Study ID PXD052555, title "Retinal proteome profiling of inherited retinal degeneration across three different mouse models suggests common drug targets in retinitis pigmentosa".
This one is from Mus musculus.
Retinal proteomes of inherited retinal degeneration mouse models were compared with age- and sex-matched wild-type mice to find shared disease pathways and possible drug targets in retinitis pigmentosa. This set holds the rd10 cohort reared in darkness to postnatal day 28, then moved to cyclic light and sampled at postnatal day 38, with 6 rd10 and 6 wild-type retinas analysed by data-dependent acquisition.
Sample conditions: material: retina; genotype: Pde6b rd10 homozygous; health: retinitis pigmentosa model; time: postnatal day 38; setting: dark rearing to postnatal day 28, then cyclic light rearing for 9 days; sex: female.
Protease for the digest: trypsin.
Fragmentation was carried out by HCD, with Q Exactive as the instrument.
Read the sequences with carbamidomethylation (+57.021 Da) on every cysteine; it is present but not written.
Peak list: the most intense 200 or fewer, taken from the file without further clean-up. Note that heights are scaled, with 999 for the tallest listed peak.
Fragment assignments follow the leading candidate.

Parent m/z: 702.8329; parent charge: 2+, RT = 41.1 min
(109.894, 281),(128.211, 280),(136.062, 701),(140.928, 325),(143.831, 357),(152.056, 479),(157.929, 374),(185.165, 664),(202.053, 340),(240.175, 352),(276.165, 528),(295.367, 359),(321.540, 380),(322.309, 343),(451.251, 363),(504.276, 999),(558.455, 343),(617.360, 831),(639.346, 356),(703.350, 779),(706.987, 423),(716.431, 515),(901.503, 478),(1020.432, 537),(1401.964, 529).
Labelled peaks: 276.17 y2 | 504.28 y4 | 617.36 y5 | 716.43 y6 | 901.50 y8 | 451.25 y8^2
Peptide: ESGDDGQVIVETR, fairly confident, 90%
Chemical formula: C56H93N17O25
Share of listed intensity explained: 31%
Bonds covered: 5 of 12
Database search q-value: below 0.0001
Organism: Mus musculus